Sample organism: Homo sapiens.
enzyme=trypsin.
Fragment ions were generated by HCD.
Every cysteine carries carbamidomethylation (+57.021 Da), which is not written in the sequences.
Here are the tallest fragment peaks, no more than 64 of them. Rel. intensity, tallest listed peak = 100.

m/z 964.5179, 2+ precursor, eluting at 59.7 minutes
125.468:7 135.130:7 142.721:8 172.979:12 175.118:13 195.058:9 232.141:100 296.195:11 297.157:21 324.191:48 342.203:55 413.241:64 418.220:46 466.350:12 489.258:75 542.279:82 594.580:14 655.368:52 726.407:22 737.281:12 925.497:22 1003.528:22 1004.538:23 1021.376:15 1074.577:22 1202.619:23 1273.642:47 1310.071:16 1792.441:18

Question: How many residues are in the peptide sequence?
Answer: Number of residues: 18.

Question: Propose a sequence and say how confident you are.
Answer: [+42.0106]-VSIAELAQASNSLIAWGR - very high

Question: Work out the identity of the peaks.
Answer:
175.12 y1
232.14 y2
324.19 b3-H2O
342.20 b3
413.24 b4
418.22 y3
489.26 y4
542.28 b5
655.37 b6
726.41 b7
925.50 b9
1003.53 y9
1004.54 y9 isotope
1074.58 y10
1202.62 y11
1273.64 y12

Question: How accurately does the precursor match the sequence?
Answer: theoretical_mz=964.5154; error=+2.6 ppm.

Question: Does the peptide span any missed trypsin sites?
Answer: There are none.